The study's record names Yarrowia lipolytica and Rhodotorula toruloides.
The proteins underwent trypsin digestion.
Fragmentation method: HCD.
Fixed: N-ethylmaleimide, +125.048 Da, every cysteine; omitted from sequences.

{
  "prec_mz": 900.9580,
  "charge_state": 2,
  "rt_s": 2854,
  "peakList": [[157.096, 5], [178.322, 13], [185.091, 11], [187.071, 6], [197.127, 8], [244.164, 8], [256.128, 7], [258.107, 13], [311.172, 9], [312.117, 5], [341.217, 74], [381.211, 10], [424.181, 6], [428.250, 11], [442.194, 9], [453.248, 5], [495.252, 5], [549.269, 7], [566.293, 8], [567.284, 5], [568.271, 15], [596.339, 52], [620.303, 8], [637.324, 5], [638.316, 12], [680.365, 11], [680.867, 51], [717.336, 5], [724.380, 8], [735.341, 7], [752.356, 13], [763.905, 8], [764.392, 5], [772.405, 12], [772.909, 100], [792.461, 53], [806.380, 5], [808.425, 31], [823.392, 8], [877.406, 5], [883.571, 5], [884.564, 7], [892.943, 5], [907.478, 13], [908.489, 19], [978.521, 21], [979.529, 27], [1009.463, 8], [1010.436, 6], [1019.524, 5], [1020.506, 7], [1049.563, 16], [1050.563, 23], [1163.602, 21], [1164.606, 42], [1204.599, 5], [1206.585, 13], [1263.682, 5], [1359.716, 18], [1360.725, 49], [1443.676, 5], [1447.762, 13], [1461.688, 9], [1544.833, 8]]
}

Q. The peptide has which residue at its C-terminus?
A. K, lysine.

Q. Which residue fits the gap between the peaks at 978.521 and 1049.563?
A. The step is 71.042; alanine (A) has residue mass 71.037 and matches it.

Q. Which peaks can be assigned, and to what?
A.
244.164 → y_2 +PK
341.217 → y_3 +P
428.250 → y_4 +S
596.339 → y_6 +PA
792.461 → y_8 +PV
907.478 → y_9 +D
978.521 → y_10 +A
1049.563 → y_11 +A
1163.602 → y_12 +N
1359.716 → y_14 +PV
680.365 → y_14²⁺
772.405 → y_16²⁺ +PS
187.071 → b_2 +AD
258.107 → b_3 +A
442.194 → b_5 +PS
638.316 → b_7 +PV
752.356 → b_8 +N
823.392 → b_9 +A
1009.463 → b_11 +AD
424.181 → b_5-H2O
620.303 → b_7-H2O
877.406 → b_10-NH3
1443.676 → b_16-NH3
157.096 → int PS-CO
185.091 → int PS
197.127 → int PV
256.128 → int APS
311.172 → int PVN
381.211 → int PSPV
453.248 → int PVNAA
495.252 → int PSPVN
566.293 → int PSPVNA
568.271 → int PVNAAD

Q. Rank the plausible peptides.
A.
1. ADAPSPVNAADPVPASPPK (confidence 0.99)

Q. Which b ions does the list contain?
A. b2, b3, b5, b7, b8, b9 and b11.